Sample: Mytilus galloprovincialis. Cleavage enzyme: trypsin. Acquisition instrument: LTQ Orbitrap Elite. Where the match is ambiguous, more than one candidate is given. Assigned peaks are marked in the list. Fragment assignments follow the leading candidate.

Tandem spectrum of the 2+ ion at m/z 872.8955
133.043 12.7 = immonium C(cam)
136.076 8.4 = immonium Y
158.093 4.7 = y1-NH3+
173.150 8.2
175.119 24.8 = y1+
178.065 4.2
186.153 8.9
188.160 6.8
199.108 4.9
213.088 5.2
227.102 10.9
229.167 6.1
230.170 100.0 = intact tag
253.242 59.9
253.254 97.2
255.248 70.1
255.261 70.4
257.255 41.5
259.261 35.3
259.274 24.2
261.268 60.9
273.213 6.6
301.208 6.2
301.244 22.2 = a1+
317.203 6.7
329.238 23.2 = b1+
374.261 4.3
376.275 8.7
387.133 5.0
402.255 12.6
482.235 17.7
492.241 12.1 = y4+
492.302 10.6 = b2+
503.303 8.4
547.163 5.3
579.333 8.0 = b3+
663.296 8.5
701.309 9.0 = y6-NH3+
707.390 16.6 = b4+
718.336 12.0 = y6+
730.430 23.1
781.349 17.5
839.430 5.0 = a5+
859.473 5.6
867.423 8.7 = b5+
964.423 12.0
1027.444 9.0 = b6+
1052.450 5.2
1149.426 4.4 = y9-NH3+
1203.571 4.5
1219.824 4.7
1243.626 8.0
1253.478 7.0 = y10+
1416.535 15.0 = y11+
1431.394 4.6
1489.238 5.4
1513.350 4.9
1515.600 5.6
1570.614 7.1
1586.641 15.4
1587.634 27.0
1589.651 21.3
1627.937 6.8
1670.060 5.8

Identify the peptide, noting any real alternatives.
(tmt)-VYSQC(cam)C(cam)PESTER, secure

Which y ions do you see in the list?
y1, y4, y6, y10 and y11.